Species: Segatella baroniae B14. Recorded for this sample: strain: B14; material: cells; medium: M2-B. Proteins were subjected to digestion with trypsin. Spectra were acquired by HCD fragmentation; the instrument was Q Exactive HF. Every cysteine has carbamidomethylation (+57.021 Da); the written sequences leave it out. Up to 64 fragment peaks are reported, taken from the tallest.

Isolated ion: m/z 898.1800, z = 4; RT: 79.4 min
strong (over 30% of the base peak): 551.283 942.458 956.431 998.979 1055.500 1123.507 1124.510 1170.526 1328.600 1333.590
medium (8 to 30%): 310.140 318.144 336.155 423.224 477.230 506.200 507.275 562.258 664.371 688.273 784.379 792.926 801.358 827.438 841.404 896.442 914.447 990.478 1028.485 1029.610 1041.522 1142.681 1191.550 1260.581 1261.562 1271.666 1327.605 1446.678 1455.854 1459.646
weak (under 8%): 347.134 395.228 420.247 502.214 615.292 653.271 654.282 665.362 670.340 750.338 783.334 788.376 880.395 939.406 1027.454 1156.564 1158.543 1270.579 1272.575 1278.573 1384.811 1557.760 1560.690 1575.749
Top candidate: LADSDEGLINYSLTTPPDIQIYDVDGNYSSVSK
Confidence: confident, 99%
Mods: none; Calculated monoisotopic mass: 3588.6995 Da; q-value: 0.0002; From protein: TonB-dependent receptor, plug (PBR_0363, D8DY14); Position in protein: 399-431; Organism: Segatella baroniae; Measured neutral mass: 3588.691 Da; Residues whose order the peaks leave open: L1-D5, E6-G7, L13-T15, P16-Q20, S30-K33
Interpreted peaks: 420.247 (y4); 507.275 (y5); 670.340 (y6); 784.379 (y7); 841.404 (y8); 956.431 (y9); 1055.500 (y10); 1170.526 (y11); 1333.590 (y12); 1446.678 (y13); 998.979 (y18++); 1156.564 (y21++); 502.214 (b5); 688.273 (b7); 801.358 (b8); 914.447 (b9); 1028.485 (b10); 1191.550 (b11); 1278.573 (b12); 939.406 (y9-NH3); 896.442 (b9-H2O); 1260.581 (b12-H2O); 1261.562 (b12-NH3); 1575.749 (b15-H2O); 310.140 (int(PPD)); 423.224 (int(PPDI)); 551.283 (int(PPDIQ))
Probable co-eluting peptide: SFTMGFPFECISNEK (2+), giving 336.155 (b3); 477.230 (y4); 1123.507 (y9); 1270.579 (y10); 1327.605 (y11)